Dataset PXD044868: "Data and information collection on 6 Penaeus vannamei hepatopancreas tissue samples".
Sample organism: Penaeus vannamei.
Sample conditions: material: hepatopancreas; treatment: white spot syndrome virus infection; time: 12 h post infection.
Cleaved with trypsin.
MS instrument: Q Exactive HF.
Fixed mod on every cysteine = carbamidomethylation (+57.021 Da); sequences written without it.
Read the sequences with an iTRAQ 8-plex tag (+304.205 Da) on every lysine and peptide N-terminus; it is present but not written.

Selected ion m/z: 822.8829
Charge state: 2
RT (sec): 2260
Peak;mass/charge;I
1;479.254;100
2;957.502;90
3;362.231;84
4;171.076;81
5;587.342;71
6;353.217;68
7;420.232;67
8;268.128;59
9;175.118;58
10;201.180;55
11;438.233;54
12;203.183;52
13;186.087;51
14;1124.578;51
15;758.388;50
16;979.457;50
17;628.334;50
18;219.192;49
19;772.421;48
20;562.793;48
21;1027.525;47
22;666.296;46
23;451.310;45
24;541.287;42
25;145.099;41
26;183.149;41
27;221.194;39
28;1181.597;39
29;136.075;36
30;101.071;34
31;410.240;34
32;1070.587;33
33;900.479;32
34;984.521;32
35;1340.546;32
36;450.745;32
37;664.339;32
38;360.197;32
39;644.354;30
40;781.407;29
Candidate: DMDWEYPTQR, 60%
Peak assignments:
mz,ion
101.071,immonium Q
136.075,immonium Y
175.118,y1+
420.232,b1+
664.339,y5+
666.296,b3+
979.457,y7+